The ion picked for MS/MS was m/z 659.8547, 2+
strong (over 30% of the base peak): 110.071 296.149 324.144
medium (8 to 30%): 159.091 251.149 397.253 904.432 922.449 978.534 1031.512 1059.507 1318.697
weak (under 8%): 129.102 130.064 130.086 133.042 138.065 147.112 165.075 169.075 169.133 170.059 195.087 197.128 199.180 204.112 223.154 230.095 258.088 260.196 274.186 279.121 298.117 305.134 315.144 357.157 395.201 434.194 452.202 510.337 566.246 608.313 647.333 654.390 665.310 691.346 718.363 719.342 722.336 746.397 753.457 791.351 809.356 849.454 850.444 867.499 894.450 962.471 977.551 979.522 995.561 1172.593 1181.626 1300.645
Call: HWQNVGSLHIK
Reliability: 0.99
Other contenders: none in contention
Modified residues: none | Molecular formula: C60H91N19O15 | Theoretical neutral mass: 1317.6942 Da | Share of listed intensity explained: 84% | Backbone bonds with an ion: 10 of 10 | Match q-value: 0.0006 | Protein match: Ribosomal protein (DASC09_042810, A0AAV5QQF4) | Position in protein: 197-207 | Measured neutral mass: 1317.695 Da | Order taken from the database: none
Peak identities: immonium H (110.071) | y1-H2O (129.102) | y1-NH3 (130.086) | y1 (147.112) | immonium W (159.091) | LH-CO internal (223.154) | LH internal (251.149) | y2 (260.196) | a2 (296.149) | WQ internal (315.144) | b2 (324.144) | GSLH internal (395.201) | y3 (397.253) | b3-H2O (434.194) | b3 (452.202) | y4 (510.337) | b4 (566.246) | y6 (654.390) | b5 (665.310) | b6 (722.336) | y7 (753.457) | b7-H2O (791.351) | y8 (867.499) | a8 (894.450) | b8-H2O (904.432) | b8 (922.449) | y9-H2O (977.551) | y9-NH3 (978.534) | y9 (995.561) | a9 (1031.512) | b9 (1059.507) | b10 (1172.593) | y10 (1181.626) | precursor (1318.697)

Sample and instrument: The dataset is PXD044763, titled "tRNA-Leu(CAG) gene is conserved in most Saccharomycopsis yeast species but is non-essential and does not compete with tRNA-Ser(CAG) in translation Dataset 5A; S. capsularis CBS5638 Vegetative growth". organism=Saccharomycopsis capsularis. Conditions of this sample: strain: CBS5638; material: cells; time: 3 days (vegetative growth); medium: YPD agar. Protein cleavage by trypsin. Measured on Q Exactive. Fragment peaks have been charge-reduced to 1+ wherever their charge could be determined.